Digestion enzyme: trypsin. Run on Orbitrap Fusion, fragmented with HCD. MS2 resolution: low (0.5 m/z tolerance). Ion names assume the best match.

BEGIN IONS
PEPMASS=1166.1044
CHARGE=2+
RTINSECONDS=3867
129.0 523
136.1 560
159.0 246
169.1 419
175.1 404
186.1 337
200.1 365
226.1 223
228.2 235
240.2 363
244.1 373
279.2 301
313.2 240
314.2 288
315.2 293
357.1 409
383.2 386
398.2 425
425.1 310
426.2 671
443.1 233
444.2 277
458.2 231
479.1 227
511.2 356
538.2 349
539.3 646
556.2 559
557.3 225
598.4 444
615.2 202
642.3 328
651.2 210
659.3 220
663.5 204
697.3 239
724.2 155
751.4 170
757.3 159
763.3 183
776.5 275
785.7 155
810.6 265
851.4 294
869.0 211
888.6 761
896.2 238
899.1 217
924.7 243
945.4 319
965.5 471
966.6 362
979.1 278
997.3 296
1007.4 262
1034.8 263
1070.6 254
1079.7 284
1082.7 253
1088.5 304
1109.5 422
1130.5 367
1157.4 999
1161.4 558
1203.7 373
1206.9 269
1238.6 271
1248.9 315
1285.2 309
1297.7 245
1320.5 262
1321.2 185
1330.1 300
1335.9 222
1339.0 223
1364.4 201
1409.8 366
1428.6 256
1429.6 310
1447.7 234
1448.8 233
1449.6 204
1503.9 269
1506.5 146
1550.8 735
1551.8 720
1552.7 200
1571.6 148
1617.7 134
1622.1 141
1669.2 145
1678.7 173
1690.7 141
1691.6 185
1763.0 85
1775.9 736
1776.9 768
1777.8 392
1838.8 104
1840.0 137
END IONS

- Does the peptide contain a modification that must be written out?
  No, there is none to report.

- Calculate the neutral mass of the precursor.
  Take the m/z, subtract 1.00728, multiply what remains by 2, and you get 2330.194 Da.

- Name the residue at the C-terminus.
  K (lysine).

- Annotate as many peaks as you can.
  479.1 y4+, 697.3 y6+, 1109.5 y10+, 1238.6 y11+, 1550.8 y14+, 1678.7 y16+, 1775.9 y17+, 888.6 y17++, 200.1 b2+, 314.2 b3+, 443.1 b4+, 556.2 b5+, 965.5 b10+, 129.0 y1-H2O+, 425.1 b4-H2O+, 426.2 b4-NH3+, 538.2 b5-H2O+, 763.3 b8-H2O+, 1617.7 b16-NH3+, 1157.4 precursor-H2O++, 557.3 b5+ iso1, 966.6 b10+ iso1, 1551.8 y14+ iso1, 1776.9 y17+ iso1

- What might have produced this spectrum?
  1. QANELPGAPSQEEAVIAFGKFK (prob. 99%)